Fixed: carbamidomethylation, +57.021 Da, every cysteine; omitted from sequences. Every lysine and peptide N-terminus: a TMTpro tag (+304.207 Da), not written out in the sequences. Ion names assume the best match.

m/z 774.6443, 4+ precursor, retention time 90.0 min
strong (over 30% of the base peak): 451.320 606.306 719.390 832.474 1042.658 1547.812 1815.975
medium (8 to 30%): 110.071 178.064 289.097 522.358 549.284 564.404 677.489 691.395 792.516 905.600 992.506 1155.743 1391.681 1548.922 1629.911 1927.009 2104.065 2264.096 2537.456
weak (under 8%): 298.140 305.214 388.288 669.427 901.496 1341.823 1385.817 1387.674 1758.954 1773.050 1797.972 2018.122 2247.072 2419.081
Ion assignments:
- 451.320: y1 +K
- 564.404: y2 +I
- 677.489: y3 +L
- 792.516: y4 +D
- 905.600: y5 +L
- 1042.658: y6 +H
- 1155.743: y7 +L
- 1341.823: y8 +W
- 1629.911: y10 +CQ
- 1758.954: y11 +E
- 1815.975: y12 +G
- 2104.065: y14 +CQ
- 2264.096: y15 +C
- 549.284: b2 +ED
- 606.306: b3 +G
- 719.390: b4 +I
- 832.474: b5 +L
- 992.506: b6 +C
- 2419.081: b17
- 1797.972: y12-H2O
- 1927.009: y13-NH3
- 2247.072: y15-NH3
- 691.395: a4
- 289.097: int CQ
- 110.071: imm. H
- 305.214: intact tag
Matches:
1) EDGILCCQGECQWLHLDLIK | near certain
Elemental formula: C122[13C]14H217N31[15N]4O40S3; Error: -1.8 ppm; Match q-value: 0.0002

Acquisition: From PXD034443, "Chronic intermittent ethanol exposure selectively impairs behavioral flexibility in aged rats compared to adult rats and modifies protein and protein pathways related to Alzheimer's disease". The sample material stems from Rattus norvegicus. Sample details: material: hippocampus; time: aged (70 weeks old at start); tmt mix: ethanol gavage and water gavage rats; fraction: 1. Proteins were cut into peptides with trypsin. The instrument in this experiment was Q Exactive HF.